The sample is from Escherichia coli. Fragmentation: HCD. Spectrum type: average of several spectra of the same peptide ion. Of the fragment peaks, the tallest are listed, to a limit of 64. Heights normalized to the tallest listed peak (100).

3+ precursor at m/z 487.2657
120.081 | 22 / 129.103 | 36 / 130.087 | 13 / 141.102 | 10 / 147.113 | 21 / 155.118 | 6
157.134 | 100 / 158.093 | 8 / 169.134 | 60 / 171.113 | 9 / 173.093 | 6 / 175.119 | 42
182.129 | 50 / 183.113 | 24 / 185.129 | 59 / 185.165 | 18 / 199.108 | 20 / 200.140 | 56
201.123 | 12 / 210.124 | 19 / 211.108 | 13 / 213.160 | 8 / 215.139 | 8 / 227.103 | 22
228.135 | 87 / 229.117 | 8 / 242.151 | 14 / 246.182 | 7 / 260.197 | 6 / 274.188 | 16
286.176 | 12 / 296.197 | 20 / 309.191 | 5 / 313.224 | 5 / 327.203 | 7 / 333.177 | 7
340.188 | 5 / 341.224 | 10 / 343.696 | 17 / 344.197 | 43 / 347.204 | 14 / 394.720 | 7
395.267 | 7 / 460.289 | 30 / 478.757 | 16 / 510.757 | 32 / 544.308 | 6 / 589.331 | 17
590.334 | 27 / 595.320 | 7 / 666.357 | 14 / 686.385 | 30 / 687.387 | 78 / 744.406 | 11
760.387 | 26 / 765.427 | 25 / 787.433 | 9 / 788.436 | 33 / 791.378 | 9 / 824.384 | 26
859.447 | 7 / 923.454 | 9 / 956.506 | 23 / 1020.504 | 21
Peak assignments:
- y1 +K, 147.11
- y3 +GE, 333.18
- y7, 824.38
- y8 +V, 923.45
- y9 +P, 1020.50
- y9^2, 510.76
- b2 +IN, 228.14
- y1-18, 129.10
- y1-17, 130.09
- y5-64, 544.31
- y7-64, 760.39
- y8-64, 859.45
- y9-64, 956.51
- y9-64^2, 478.76
- b2-18, 210.12
- b2-17, 211.11
- a2, 200.14
- a3, 313.22
- VPV internal, 296.20
- NIV internal, 327.20
Candidate: INIVPVSEM(+15.99)KGEK, probability 99%
PTMs: oxidation on M9
Theoretical neutral mass: 1458.7752 Da
Bonds covered: 6 of 12